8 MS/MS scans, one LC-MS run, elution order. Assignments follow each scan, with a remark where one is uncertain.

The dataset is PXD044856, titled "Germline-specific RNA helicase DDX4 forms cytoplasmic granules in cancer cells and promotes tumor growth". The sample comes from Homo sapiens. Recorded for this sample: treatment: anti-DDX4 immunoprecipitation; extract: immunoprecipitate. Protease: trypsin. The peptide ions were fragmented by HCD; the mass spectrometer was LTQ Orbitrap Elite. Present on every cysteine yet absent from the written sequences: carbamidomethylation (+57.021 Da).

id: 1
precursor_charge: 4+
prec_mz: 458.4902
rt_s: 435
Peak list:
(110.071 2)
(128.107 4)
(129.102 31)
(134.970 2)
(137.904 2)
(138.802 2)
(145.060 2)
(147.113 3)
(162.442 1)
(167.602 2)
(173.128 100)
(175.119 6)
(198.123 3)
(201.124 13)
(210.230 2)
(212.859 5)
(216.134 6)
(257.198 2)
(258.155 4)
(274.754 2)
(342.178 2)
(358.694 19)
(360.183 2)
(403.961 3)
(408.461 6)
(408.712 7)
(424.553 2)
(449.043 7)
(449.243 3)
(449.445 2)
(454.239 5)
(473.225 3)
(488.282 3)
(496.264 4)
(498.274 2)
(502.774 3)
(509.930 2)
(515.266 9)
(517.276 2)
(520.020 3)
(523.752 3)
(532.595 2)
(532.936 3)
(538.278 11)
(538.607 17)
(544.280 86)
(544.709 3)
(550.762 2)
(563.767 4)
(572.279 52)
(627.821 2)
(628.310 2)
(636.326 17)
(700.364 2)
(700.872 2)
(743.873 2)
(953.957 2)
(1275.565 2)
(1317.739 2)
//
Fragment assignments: 175.119 = y1+ +R; 258.155 = y4++ +PSR; 358.694 = y6++ +SN; 473.225 = y8++ +ND; 523.752 = y9++ +T; 572.279 = y10++ +P; 636.326 = y11++ +K; 424.553 = y11+++; 700.364 = y12++ +K; 496.264 = y13+++ +S; 515.266 = y14+++ +G; 544.280 = y15+++ +S; 408.461 = y15++++; 201.124 = b2+ +SI; 498.274 = y4-NH3+; 563.767 = y10-NH3++; 627.821 = y11-NH3++; 173.128 = a2+; 454.239 = parent-NH3++++; 145.060 = int. SG; 198.123 = int. SK-H2O; 216.134 = int. SK; 257.198 = int. KK; 408.712 = y15++++ iso1
Possible peptides:
  SISGSKKPTNDSNPSRR - high, 99%
Modified residues: none | Elemental formula: C73H127N27O28 | Monoisotopic mass: 1829.9344 Da | Matched intensity: 72%

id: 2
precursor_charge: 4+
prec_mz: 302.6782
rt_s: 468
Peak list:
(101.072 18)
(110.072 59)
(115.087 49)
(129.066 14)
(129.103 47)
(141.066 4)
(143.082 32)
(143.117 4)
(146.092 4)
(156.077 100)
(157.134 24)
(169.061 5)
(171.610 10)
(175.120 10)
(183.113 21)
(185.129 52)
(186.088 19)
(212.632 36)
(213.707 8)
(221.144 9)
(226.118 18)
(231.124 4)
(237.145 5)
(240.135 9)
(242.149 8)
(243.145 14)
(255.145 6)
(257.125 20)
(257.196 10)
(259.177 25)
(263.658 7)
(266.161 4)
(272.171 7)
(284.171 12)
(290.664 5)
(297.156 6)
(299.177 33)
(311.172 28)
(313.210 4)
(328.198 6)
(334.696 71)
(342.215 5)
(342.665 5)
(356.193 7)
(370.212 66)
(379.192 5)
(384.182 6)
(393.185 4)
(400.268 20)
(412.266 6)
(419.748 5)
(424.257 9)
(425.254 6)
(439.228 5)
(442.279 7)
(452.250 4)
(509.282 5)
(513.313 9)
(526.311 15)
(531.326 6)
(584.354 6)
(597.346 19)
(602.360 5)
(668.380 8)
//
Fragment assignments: 156.077 = y1+ +H; 284.171 = y2+ +K; 412.266 = y3+ +K; 526.311 = y4+ +N; 263.658 = y4++; 597.346 = y5+ +A; 299.177 = y5++; 668.380 = y6+ +A; 334.696 = y6++; 419.748 = y8++ +VA; 185.129 = b2+ +IA; 242.149 = b3+ +G; 370.212 = b4+ +Q; 266.161 = y2-H2O+; 509.282 = y4-NH3+; 255.145 = y4-NH3++; 290.664 = y5-NH3++; 452.250 = b5-NH3+; 157.134 = a2+; 342.215 = a4+; 115.087 = int. AA-CO; 129.066 = int. AG; 143.082 = int. AA; 186.088 = int. GQ; 243.145 = int. NK; 257.125 = int. AGQ; 257.196 = int. KK; 356.193 = int. AGQV; 442.279 = int. ANKK; 101.072 = imm Q; 110.072 = imm H
Possible peptides:
  IAGQVAAANKKH - high, 99%
Modified residues: none | Elemental formula: C52H90N18O15 | Monoisotopic mass: 1206.6833 Da | Matched intensity: 66%

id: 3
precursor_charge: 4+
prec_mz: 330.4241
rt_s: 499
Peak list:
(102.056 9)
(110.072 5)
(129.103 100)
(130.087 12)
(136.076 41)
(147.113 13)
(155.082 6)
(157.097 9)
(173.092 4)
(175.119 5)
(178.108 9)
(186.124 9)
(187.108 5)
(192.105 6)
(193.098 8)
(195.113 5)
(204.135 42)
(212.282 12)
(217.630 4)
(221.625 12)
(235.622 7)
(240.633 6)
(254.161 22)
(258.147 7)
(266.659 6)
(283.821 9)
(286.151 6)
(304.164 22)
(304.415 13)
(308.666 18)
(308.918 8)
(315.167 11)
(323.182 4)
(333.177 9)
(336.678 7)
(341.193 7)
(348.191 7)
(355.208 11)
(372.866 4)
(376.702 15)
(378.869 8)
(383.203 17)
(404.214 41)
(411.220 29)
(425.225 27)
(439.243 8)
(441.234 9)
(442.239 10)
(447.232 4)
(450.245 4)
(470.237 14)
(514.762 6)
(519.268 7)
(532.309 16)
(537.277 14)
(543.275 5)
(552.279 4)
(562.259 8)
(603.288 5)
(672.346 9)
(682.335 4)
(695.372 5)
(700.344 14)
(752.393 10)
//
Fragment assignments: 147.113 = y1+ +K; 204.135 = y2+ +G; 333.177 = y3+ +E; 404.214 = y4+ +A; 532.309 = y5+ +K; 266.659 = y5++; 178.108 = y5+++; 695.372 = y6+ +Y; 348.191 = y6++; 752.393 = y7+ +G; 376.702 = y7++; 425.225 = y8++ +P; 283.821 = y8+++; 378.869 = y10+++ +RE; 411.220 = y11+++ +P; 308.666 = y11++++; 341.193 = b3+ +SPR; 470.237 = b4+ +E; 235.622 = b4++; 129.103 = y1-H2O+; 130.087 = y1-NH3+; 186.124 = y2-H2O+; 187.108 = y2-NH3+; 315.167 = y3-H2O+; 258.147 = y5-NH3++; 323.182 = b3-H2O+; 157.097 = a2+; 442.239 = a4+; 155.082 = int. PG; 254.161 = int. PR; 286.151 = int. RE; 383.203 = int. PRE; 537.277 = int. PREPG; 700.344 = int. PREPGY; 102.056 = imm E; 136.076 = imm Y; 308.918 = y11++++ iso1
Possible peptides:
  SPREPGYKAEGK - high, 99%
Modified residues: none | Elemental formula: C57H91N17O19 | Monoisotopic mass: 1317.6677 Da | Matched intensity: 75%

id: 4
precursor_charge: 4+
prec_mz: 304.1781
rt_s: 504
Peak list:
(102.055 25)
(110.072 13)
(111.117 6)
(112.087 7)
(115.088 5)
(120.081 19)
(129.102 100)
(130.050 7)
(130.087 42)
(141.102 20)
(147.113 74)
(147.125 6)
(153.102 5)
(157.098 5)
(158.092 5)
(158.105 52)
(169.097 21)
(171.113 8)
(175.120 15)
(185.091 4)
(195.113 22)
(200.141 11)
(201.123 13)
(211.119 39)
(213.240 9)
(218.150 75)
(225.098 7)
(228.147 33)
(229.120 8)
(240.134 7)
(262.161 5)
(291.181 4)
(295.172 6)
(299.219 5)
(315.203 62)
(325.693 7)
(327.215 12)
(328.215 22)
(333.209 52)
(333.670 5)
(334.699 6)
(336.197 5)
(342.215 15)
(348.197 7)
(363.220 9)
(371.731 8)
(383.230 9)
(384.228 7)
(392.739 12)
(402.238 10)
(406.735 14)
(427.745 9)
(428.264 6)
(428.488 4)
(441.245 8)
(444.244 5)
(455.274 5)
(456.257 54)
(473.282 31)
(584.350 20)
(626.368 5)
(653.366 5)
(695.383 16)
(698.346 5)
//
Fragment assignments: 147.113 = y1+ +K; 218.150 = y2+ +A; 315.203 = y3+ +P; 158.105 = y3++; 402.238 = y4+ +S; 444.244 = y8++; 228.147 = b2+ +AR; 327.215 = b3+ +V; 456.257 = b4+ +E; 584.350 = b5+ +K; 342.215 = b6++ +V; 406.735 = b7++ +E; 129.102 = y1-H2O+; 130.087 = y1-NH3+; 200.141 = y2-H2O+; 201.123 = y2-NH3+; 384.228 = y4-H2O+; 211.119 = b2-NH3+; 333.209 = b6-H2O++; 441.245 = b8-H2O++; 299.219 = a3+; 428.264 = a4+; 141.102 = int. PA-CO; 157.098 = int. SP-CO; 169.097 = int. PA; 185.091 = int. SP; 229.120 = int. VE; 102.055 = imm E; 112.087 = imm R-NH3
Possible peptides:
  ARVEKVESPAK - high, 99%
Modified residues: none | Elemental formula: C52H92N16O17 | Monoisotopic mass: 1212.6826 Da | Matched intensity: 71%

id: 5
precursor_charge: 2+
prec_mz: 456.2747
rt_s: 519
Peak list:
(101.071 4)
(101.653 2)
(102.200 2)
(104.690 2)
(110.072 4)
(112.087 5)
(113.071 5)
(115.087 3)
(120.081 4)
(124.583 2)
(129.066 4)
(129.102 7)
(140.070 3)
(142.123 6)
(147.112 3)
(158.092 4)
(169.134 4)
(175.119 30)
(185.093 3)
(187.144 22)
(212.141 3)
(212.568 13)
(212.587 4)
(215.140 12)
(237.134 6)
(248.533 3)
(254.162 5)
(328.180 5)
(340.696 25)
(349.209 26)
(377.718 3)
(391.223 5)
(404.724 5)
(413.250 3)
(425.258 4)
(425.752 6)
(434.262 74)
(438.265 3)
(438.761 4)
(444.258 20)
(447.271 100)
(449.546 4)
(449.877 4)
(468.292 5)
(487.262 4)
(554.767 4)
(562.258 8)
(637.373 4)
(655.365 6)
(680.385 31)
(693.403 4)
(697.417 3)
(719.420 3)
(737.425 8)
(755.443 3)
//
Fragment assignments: 175.119 = y1+ +R; 444.258 = y4+ +PAT; 697.417 = y6+ +PR; 349.209 = y6++; 215.140 = b2+ +LT; 468.292 = b4+ +PR; 737.425 = b7+ +PAT; 158.092 = y1-NH3+; 680.385 = y6-NH3+; 340.696 = y6-NH3++; 391.223 = y7-NH3++; 719.420 = b7-H2O+; 187.144 = a2+; 447.271 = parent-H2O++; 254.162 = int. PR; 112.087 = imm R-NH3
Possible peptides:
  LTPRPATR - medium, 65%

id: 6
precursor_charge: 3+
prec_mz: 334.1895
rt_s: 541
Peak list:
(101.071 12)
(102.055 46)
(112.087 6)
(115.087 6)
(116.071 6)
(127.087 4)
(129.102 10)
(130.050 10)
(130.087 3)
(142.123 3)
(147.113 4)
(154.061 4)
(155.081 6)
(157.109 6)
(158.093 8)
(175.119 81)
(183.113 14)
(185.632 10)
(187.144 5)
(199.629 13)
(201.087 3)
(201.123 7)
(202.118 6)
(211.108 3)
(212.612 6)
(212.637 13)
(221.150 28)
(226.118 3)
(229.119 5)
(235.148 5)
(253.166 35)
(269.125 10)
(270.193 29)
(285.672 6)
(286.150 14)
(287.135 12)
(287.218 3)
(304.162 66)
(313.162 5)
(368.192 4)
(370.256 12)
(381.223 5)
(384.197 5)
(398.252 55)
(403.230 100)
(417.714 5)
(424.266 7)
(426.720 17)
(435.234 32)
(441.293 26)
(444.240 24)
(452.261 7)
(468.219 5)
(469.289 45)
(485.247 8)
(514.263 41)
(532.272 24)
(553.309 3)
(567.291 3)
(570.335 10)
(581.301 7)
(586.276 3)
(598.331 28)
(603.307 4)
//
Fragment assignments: 175.119 = y1+ +R; 304.162 = y2+ +E; 403.230 = y3+ +V; 202.118 = y3++; 532.272 = y4+ +E; 603.307 = y5+ +A; 444.240 = y7++ +RQ; 270.193 = b2+ +LR; 398.252 = b3+ +Q; 199.629 = b3++; 469.289 = b4+ +A; 235.148 = b4++; 598.331 = b5+ +E; 157.109 = y1-H2O+; 158.093 = y1-NH3+; 286.150 = y2-H2O+; 287.135 = y2-NH3+; 514.263 = y4-H2O+; 435.234 = y7-H2O++; 253.166 = b2-NH3+; 127.087 = b2-NH3++; 381.223 = b3-NH3+; 452.261 = b4-NH3+; 581.301 = b5-NH3+; 370.256 = a3+; 441.293 = a4+; 570.335 = a5+; 201.087 = int. AE; 201.123 = int. EV-CO; 211.108 = int. EV-H2O; 229.119 = int. EV; 485.247 = int. RQAE; 101.071 = imm Q; 102.055 = imm E; 112.087 = imm R-NH3
Possible peptides:
  LRQAEVER - high, 99%
Modified residues: none | Elemental formula: C41H73N15O14 | Monoisotopic mass: 999.5461 Da | Matched intensity: 79%

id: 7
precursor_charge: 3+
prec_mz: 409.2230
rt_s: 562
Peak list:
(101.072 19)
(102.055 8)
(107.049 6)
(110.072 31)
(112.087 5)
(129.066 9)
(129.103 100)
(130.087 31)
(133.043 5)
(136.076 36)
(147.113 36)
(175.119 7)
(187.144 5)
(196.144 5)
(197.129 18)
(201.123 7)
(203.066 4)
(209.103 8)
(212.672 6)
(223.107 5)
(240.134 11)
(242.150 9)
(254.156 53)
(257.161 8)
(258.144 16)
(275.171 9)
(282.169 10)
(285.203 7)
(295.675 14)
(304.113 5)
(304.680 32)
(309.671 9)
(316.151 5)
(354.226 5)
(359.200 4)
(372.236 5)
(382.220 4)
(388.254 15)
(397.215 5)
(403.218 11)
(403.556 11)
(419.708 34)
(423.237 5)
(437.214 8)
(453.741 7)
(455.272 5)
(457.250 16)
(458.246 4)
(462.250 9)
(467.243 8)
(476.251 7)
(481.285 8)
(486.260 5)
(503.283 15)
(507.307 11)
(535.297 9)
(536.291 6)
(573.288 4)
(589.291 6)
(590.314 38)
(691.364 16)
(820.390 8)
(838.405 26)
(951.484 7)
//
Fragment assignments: 147.113 = y1+ +K; 275.171 = y2+ +Q; 388.254 = y3+ +L; 503.283 = y4+ +D; 590.314 = y5+ +S; 691.364 = y6+ +T; 285.203 = b2+ +RK; 372.236 = b3+ +S; 535.297 = b4+ +Y; 838.405 = b7+ +TSD; 419.708 = b7++; 951.484 = b8+ +L; 476.251 = b8++; 129.103 = y1-H2O+; 130.087 = y1-NH3+; 257.161 = y2-H2O+; 258.144 = y2-NH3+; 486.260 = y4-NH3+; 573.288 = y5-NH3+; 354.226 = b3-H2O+; 309.671 = b5-H2O++; 820.390 = b7-H2O+; 467.243 = b8-H2O++; 507.307 = a4+; 403.218 = parent-H2O+++; 203.066 = int. SD; 242.150 = int. LQ; 304.113 = int. TSD; 316.151 = int. SDL; 101.072 = imm Q; 112.087 = imm R-NH3; 136.076 = imm Y; 403.556 = parent-H2O+++ iso1
Possible peptides:
  RKSYTSDLQK - high, 99%
Modified residues: none | Elemental formula: C52H88N16O18 | Monoisotopic mass: 1224.6463 Da | Matched intensity: 62%

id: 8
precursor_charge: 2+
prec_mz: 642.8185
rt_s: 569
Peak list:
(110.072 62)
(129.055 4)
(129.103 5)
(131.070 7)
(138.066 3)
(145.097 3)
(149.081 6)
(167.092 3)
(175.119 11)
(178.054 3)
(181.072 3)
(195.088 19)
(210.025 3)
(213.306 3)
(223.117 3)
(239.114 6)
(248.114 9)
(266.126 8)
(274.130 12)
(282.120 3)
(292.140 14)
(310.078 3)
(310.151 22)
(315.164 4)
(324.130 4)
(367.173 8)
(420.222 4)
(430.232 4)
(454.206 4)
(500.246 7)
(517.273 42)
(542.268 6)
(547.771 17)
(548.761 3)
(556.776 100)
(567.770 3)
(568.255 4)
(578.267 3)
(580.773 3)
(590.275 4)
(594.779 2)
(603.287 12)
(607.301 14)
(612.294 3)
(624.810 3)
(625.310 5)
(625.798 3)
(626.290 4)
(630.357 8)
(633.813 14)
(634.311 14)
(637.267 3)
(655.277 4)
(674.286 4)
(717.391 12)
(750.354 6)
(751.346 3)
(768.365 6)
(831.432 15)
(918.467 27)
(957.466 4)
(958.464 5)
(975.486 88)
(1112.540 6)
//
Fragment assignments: 175.119 = y1+ +R; 420.222 = y4+ +SSA; 517.273 = y5+ +P; 630.357 = y6+ +L; 717.391 = y7+ +S; 831.432 = y8+ +N; 918.467 = y9+ +S; 975.486 = y10+ +G; 1112.540 = y11+ +H; 556.776 = y11++; 607.301 = y12++ +T; 310.151 = b3+ +ATH; 367.173 = b4+ +G; 454.206 = b5+ +S; 655.277 = b7+ +NS; 768.365 = b8+ +L; 500.246 = y5-NH3+; 958.464 = y10-NH3+; 547.771 = y11-H2O++; 292.140 = b3-H2O+; 637.267 = b7-H2O+; 750.354 = b8-H2O+; 145.097 = a2+; 633.813 = parent-H2O++; 634.311 = parent-NH3++; 167.092 = int. HG-CO; 195.088 = int. HG; 239.114 = int. TH; 282.120 = int. HGS; 315.164 = int. NSL; 110.072 = imm H
Possible peptides:
  ATHGSNSLPSSAR - high, 99%
Modified residues: none | Elemental formula: C51H85N19O20 | Monoisotopic mass: 1283.6218 Da | Matched intensity: 79%